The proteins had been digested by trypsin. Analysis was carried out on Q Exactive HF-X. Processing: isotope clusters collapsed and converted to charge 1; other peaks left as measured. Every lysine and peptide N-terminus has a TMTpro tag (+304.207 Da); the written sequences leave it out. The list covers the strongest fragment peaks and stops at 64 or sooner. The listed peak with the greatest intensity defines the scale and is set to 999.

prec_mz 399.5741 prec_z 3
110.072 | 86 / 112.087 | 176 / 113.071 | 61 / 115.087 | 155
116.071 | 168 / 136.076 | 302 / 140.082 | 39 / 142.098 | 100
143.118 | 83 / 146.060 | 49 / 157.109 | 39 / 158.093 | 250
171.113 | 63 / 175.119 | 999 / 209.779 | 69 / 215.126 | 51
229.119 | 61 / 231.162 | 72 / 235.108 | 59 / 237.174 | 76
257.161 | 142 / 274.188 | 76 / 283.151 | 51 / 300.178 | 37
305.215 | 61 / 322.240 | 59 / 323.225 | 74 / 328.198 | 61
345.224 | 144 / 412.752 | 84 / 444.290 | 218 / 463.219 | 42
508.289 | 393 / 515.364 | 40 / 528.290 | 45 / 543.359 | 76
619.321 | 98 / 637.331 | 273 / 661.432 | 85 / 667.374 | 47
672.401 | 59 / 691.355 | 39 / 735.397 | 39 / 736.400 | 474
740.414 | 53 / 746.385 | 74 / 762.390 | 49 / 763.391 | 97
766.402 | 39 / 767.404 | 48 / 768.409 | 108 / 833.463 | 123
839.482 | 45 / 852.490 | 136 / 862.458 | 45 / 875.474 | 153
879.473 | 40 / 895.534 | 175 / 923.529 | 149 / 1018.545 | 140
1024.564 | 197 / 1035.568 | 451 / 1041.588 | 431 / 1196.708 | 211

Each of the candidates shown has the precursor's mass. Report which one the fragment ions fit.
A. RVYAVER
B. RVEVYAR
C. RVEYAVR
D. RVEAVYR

C, that is, RVEYAVR.

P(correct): 0.99
Peaks accounted for:
112.087  immonium R-NH3
136.076  immonium Y
143.118  internal AV-CO
157.109  y(1)-H2O
158.093  y(1)-NH3
171.113  internal AV
175.119  y(1)
229.119  internal VE
231.162  b(1)++
235.108  internal YA
257.161  y(2)-NH3
274.188  y(2)
305.215  cleaved tag
328.198  y(3)-NH3
345.224  y(3)
463.219  internal VEYA
508.289  y(4)
543.359  b(2)-NH3
619.321  y(5)-H2O
637.331  y(5)
661.432  a(3)
672.401  b(3)-NH3
736.400  y(6)
852.490  b(4)
895.534  a(5)
923.529  b(5)
1196.708  prec